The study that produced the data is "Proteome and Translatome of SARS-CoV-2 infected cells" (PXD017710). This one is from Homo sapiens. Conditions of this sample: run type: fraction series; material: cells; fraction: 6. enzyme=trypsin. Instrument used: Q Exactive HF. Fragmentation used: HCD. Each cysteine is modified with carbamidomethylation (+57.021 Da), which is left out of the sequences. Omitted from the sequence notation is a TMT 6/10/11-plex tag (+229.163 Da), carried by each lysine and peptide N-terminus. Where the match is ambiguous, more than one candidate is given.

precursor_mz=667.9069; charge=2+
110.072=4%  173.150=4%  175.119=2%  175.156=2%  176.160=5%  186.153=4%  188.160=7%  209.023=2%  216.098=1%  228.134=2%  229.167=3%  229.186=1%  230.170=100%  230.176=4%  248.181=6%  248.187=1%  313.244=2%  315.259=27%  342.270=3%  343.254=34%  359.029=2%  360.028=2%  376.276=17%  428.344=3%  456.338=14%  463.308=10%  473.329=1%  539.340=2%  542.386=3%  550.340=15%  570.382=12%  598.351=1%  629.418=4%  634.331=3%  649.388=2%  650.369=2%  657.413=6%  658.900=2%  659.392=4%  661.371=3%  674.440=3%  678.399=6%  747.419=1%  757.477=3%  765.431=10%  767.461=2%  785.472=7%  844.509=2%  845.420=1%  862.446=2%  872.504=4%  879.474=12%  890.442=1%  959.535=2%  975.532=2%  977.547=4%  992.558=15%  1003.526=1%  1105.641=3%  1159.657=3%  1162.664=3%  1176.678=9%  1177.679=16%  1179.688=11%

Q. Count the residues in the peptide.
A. 8 amino acid residues.

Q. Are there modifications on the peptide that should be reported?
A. Nope.

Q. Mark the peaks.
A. 230.170 whole tag, 343.254 b1, 315.259 a1, 376.276 y1, 550.340 y3, 992.558 y7, 456.338 b2, 879.474 y6, 570.382 b3, 463.308 y2, 765.431 y5, 785.472 b5, 657.413 b4, 678.399 y4, 659.392 prec-NH3 2+, 629.418 a4, 872.504 b6, 757.477 a5, 428.344 a2, 661.371 y4-NH3, 542.386 a3, 959.535 b7, 862.446 y6-NH3, 975.532 y7-NH3, 228.134 int LN, 844.509 a6, 658.900 prec-H2O 2+, 767.461 b5-H2O, 747.419 y5-H2O, 216.098 int SQ

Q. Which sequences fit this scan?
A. ILNSQSSK, 0.99

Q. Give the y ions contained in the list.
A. y1, y2, y3, y4, y5, y6 and y7.